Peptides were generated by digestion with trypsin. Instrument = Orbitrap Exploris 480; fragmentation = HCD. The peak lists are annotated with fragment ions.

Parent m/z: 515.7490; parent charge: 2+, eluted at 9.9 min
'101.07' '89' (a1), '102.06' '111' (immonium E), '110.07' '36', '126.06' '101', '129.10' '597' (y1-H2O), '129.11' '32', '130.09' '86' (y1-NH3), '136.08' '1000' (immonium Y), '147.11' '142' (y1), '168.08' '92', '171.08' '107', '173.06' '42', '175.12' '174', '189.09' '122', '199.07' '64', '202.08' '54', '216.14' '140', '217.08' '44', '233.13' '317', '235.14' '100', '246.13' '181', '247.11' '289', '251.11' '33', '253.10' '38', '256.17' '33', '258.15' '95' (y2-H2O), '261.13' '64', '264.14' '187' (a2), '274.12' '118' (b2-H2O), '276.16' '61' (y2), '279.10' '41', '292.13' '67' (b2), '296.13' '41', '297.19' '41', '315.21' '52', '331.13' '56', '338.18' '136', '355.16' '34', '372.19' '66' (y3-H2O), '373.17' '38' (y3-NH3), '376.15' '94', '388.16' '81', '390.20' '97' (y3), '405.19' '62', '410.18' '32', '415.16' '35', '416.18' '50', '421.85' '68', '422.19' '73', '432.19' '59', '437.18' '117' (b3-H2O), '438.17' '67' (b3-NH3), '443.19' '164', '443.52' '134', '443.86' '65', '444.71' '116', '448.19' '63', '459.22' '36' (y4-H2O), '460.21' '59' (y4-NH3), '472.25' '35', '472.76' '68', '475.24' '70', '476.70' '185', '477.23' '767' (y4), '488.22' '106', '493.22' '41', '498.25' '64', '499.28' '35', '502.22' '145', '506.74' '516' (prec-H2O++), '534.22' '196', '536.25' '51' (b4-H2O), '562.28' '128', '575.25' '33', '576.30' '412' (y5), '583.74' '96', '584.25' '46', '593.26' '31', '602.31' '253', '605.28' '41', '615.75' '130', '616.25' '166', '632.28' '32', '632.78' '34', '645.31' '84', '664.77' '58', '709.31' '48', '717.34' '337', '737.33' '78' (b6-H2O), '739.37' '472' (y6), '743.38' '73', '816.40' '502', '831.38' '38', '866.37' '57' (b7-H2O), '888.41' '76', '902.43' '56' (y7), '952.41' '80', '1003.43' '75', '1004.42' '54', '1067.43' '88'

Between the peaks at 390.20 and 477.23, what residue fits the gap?
The gap comes to 87.03. The residue that fits is serine (S), residue mass 87.03.

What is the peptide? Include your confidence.
QYYVSNEK - secure, 99%
Further peaks fit a co-eluting peptide: ESPYDGGEM(+15.99)SHYR/3 at m/z 515.21, with 175.12 -> y1, 217.08 -> b2, 338.18 -> y2, 475.24 -> y3, 562.28 -> y4, 709.31 -> y5, 952.41 -> y8, 1067.43 -> y9